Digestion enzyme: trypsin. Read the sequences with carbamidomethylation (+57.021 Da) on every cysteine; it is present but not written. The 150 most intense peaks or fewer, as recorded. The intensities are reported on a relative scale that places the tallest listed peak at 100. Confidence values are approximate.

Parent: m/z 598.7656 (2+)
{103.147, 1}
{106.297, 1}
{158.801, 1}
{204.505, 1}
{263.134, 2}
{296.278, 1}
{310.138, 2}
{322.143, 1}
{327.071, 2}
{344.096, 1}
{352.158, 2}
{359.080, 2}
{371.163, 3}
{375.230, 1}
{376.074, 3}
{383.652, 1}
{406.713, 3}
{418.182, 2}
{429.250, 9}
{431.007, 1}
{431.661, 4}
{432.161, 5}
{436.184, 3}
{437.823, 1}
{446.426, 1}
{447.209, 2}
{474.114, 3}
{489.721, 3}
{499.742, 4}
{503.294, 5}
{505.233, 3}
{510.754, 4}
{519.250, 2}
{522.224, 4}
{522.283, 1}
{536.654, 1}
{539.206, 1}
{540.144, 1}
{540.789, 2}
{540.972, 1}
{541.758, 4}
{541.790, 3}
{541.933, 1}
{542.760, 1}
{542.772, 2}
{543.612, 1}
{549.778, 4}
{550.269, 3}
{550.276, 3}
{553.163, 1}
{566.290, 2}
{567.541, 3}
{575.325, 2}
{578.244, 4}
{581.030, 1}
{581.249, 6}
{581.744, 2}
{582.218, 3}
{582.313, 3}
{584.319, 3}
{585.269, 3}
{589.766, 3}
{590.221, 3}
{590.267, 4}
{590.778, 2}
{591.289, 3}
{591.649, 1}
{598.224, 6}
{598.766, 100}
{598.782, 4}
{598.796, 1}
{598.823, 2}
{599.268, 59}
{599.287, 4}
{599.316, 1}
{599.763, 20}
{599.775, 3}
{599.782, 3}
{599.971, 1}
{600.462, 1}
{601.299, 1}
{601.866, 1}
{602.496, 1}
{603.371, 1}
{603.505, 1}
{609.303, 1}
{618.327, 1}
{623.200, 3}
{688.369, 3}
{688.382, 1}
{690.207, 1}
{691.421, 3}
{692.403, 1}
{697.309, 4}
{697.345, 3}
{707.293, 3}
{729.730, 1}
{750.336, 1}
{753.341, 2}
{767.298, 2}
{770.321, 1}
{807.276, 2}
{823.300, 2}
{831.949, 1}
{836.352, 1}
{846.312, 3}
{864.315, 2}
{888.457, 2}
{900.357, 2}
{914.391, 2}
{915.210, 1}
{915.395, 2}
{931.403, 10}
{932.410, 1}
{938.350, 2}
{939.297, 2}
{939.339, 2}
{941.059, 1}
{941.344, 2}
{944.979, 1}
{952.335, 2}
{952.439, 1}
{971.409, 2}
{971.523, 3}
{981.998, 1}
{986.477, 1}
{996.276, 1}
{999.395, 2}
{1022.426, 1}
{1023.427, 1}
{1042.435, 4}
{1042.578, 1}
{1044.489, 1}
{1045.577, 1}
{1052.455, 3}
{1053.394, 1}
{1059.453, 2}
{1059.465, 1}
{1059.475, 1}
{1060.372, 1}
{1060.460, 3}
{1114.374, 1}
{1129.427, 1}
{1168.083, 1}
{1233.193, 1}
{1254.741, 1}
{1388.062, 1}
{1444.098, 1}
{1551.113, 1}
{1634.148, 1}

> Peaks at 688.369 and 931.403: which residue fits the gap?
Between the peaks lies a gap of 243.034, matching tyrosine (Y) with phosphorylation, for which the residue mass is 243.030.

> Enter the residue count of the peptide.
9 amino acid residues.

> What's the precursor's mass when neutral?
M = (m/z − 1.00728) × 2 = 1195.517 Da.

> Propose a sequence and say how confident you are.
HQY[Phospho]NAQLSR [99%]

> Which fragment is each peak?
375.230 y3; 503.294 y4; 549.778 p-H3PO4++; 550.276 p-H3PO4++ M+1; 589.766 p-H2O++; 590.267 p-H2O++ M+1; 598.766 p++; 623.200 b4; 688.369 y6; 914.391 y7-NH3; 915.395 y7-NH3 M+1; 931.403 y7; 932.410 y7 M+1; 1022.426 b8; 1023.427 b8 M+1; 1042.435 y8-NH3; 1059.465 y8

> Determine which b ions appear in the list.
b4 and b8.

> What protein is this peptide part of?
Trichoplein keratin filament-binding protein (TCHP, Q9BT92), residues 276 to 284.

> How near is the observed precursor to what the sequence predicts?
The error is +2.6 ppm relative to the theoretical m/z of 598.7640.

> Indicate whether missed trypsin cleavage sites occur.
Missed sites: 0.